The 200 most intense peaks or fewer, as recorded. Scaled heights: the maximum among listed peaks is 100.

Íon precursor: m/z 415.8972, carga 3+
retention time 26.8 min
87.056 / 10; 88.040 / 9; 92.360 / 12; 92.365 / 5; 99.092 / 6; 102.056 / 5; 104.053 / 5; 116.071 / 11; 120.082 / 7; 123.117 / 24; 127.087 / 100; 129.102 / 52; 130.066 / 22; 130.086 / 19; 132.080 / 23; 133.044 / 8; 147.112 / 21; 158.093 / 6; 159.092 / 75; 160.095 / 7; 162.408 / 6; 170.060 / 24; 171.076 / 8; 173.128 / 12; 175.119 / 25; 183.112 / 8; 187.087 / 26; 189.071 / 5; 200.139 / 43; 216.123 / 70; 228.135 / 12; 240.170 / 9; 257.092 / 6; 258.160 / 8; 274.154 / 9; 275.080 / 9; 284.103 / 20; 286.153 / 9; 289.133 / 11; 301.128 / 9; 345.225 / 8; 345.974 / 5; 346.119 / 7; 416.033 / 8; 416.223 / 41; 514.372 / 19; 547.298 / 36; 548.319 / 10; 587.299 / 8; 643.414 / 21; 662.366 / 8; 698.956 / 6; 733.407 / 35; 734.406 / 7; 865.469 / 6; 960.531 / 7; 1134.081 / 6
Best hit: VWNLANC(+57.02)KLK
Probability: 95%
Modifications: carbamidomethylation on C7
Formula: C56H92N16O14S
Calculated monoisotopic mass: 1244.6700 Da
Precursor error: -0.2 ppm
Backbone bonds with an ion: 5 of 9
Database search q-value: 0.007
Precursor neutral mass: 1244.670 Da
Residues the ladder does not order: V1-W2, N3-L4, C7-L9
Fragment assignments:
87.056 imm. N
129.102 y1-H2O
130.086 y1-NH3
133.044 imm. C(cam)
147.112 y1
159.092 imm. W
160.095 imm. W isotope
258.160 a2
286.153 b2
346.119 int. ANC(+57.02)
548.319 y4
662.366 y5
733.407 y6
734.406 y6 isotope
960.531 y8

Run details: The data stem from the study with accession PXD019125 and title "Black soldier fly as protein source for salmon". The sample originates from Salmo salar. Sample conditions: material: skin mucus; time: 7 weeks of feeding. The protease used was trypsin. Fragmentation by HCD; spectra measured on Q Exactive.